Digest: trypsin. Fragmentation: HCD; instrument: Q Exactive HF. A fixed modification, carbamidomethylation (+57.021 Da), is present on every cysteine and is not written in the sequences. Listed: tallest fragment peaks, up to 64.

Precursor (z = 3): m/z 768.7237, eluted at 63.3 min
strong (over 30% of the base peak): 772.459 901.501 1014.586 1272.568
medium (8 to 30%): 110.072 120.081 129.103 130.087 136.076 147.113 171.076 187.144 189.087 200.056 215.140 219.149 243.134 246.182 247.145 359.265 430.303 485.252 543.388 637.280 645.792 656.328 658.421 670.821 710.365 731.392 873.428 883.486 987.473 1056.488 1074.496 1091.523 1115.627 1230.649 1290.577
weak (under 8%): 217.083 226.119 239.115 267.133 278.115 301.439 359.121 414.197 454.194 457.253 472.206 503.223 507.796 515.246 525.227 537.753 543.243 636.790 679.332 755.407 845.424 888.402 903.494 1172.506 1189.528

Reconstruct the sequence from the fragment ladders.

Precursor record: m/z 768.7237 | charge 3+ | neutral mass 2303.149 Da.

We read the y series from the C-terminus, starting from water plus a proton (19.018):
y1 147.113: +128.095 = K
y2 246.182: +99.069 = V
y3 359.265: +113.083 = L/I
y4 430.303: +71.038 = A
y5 543.388: +113.085 = L/I
y6 658.421: +115.033 = D
y7 772.459: +114.038 = N
y8 901.501: +129.042 = E
y9 1014.586: +113.085 = L/I
y10 1115.627: +101.041 = T
y11 1230.649: +115.022 = a gap consistent with D
Step from the last y ion to MH+: 1073.51 = unidentified residues

b series, N-terminal end first, starting from the mass of a proton (1.007):
b2 247.145: +246.138 = a gap (could be F + V, in either order)
b4 485.252: +238.107 = a gap (could be H + T, in either order)
b6 710.365: +225.113 = a gap (could be P + Q, in either order)
b7 873.428: +163.063 = Y
b8 987.473: +114.045 = N
b9 1074.496: +87.023 = S
b10 1189.528: +115.032 = a gap consistent with D
b11 1290.577: +101.049 = T

Partial sequence: [246.138][238.107][225.113]YNS[115.032]TLENDLALVK. Any L could be I.

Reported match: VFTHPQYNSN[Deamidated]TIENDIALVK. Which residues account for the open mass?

- VF: calculated 246.137, observed 246.138
- TH: calculated 238.107, observed 238.107
- PQ: calculated 225.111, observed 225.113
- N[Deamidated]: calculated 115.027, observed 115.032
Total: 2303.143 Da calculated, 2303.149 Da from the precursor.

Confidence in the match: 99%
Fragment ions: immonium H 110.07 | immonium F 120.08 | y1-H2O 129.10 | y1-NH3 130.09 | immonium Y 136.08 | y1 147.11 | internal TI-CO 187.14 | internal N[Deamidated]T-CO 189.09 | internal TI 215.14 | internal N[Deamidated]T 217.08 | a2 219.15 | internal PQ 226.12 | internal TH 239.12 | internal IE 243.13 | y2 246.18 | b2 247.15 | internal YN 278.12 | internal END 359.12 | y3 359.27 | internal NDIA 414.20 | y4 430.30 | a4 457.25 | internal IEND 472.21 | b4 485.25 | internal PQYN 503.22 | y9 2+ 507.80 | b9 2+ 537.75 | y5 543.39 | b11-H2O 2+ 636.79 | b11-NH3 2+ 637.28 | b11 2+ 645.79 | y6 658.42 | b6 710.37 | y7 772.46 | b7 873.43 | y8-H2O 883.49 | y8 901.50 | b8 987.47 | y9 1014.59 | b9-H2O 1056.49 | b9 1074.50 | y10 1115.63 | b10-NH3 1172.51 | b10 1189.53 | y11 1230.65 | b11-H2O 1272.57 | b11 1290.58